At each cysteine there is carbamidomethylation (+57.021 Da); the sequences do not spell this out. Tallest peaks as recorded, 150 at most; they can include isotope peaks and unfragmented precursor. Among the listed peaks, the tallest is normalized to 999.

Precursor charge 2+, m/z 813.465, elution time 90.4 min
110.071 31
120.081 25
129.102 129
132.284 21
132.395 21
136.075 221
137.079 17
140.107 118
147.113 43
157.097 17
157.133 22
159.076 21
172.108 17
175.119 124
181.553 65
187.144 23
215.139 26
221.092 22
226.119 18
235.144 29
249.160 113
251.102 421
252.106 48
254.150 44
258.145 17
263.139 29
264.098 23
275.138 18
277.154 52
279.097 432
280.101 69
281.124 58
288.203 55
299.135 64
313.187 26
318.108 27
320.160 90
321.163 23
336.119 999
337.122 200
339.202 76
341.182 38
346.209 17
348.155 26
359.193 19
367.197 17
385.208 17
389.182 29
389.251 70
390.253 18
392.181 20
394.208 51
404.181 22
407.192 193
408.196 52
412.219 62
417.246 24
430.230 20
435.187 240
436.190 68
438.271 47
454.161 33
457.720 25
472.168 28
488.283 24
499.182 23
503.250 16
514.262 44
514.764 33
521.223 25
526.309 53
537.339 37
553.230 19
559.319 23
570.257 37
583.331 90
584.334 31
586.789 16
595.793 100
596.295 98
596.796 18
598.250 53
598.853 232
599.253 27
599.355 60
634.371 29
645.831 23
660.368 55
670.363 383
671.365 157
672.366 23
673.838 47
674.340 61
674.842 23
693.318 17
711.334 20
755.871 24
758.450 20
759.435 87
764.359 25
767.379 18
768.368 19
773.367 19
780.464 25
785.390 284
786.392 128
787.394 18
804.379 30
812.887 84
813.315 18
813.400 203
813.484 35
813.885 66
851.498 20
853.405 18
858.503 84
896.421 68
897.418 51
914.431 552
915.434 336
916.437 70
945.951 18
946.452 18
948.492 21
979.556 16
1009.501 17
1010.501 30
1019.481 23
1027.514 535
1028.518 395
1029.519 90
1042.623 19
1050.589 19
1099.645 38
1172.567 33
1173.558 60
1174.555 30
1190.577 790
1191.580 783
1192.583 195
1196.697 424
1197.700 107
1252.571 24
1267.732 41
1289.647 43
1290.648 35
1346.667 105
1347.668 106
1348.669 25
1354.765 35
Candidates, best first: {"GTISAPGK[+56.0262]VVTAAAQAK": "40%", "none of these": "60%"}
Observed mass: 1624.915 Da
Annotation:
129.10 → y1-H2O
147.11 → y1
159.08 → b2
254.15 → b3-H2O
341.18 → b4-H2O
346.21 → y3
359.19 → b4
412.22 → b5-H2O
417.25 → y4
430.23 → b5
488.28 → y5
559.32 → y6
598.85 → y12 2+
599.36 → y12 2+ 13C
634.37 → y13 2+
660.37 → y7
759.44 → y8
858.50 → y9
1042.62 → y10
1050.59 → b11-NH3
1099.65 → y11
1196.70 → y12
1197.70 → y12 13C
1267.73 → y13
1354.77 → y14

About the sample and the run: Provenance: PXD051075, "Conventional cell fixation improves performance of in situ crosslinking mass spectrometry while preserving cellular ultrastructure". Organisms in this study: Escherichia coli and Homo sapiens. Recorded for this sample: strain: A549; material: cells; treatment: 4% formaldehyde fixation; dose: 1 mM labeling reagent; time: 30 min labeling; medium: Ham's F-12K with 10% FBS. The protease here was trypsin. These are HCD spectra acquired on Orbitrap Eclipse.